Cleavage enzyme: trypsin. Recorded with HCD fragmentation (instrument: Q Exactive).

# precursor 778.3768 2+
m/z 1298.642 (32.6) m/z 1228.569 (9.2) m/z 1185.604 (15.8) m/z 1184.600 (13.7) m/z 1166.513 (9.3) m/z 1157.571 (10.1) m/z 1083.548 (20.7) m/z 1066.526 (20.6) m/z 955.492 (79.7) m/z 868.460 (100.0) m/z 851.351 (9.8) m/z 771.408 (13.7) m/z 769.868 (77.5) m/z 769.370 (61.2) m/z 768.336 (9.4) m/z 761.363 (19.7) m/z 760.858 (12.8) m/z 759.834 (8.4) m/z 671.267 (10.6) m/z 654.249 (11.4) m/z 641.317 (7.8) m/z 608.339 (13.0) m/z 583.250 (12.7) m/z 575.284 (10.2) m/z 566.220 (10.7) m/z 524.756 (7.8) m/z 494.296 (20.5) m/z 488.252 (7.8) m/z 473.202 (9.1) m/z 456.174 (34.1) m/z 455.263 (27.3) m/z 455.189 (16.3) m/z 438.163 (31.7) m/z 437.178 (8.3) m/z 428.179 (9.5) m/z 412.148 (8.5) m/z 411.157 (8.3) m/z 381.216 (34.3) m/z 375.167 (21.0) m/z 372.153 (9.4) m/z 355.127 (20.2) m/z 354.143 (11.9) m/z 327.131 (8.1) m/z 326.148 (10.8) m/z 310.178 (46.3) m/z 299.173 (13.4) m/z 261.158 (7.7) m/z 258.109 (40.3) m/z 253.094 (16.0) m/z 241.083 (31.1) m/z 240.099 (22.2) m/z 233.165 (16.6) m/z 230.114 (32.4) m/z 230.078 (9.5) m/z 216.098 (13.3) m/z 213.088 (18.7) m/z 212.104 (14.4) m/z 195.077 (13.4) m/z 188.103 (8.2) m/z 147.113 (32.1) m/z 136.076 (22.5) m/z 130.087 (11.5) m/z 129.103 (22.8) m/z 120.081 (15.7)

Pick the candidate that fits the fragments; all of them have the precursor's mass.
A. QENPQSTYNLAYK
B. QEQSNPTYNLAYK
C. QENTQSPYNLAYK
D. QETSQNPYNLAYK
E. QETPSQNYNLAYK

Option C. Totals of matched b and y ions: 10 for A, 10 for B, 14 for C, 9 for D and 8 for E.

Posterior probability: 0.99
What each peak is:
ion	m/z
y7	868.46
y8	955.49
precursor-NH3 2+	769.87
precursor-H2O 2+	769.37
y2	310.18
b2	258.11
y3	381.22
b4-NH3	456.17
y11	1298.64
a2	230.11
y1	147.11
b2-NH3	241.08
y1-H2O	129.10
immonium Y	136.08
b2-H2O	240.10
PYN internal	375.17
y9	1083.55
y9-NH3	1066.53
y4	494.30
b3-NH3	355.13
b4-H2O	455.19
y10 13C	1185.60
y6	771.41
y10	1184.60
NLA internal	299.17
NT internal	216.10
y5	608.34
b5-H2O	583.25
b3-H2O	354.14
y1-NH3	130.09
b6-NH3	671.27
b3	372.15
b11-H2O	1228.57
b4	473.20
NT-CO internal	188.10
PYNL internal	488.25
y11-NH3 2+	641.32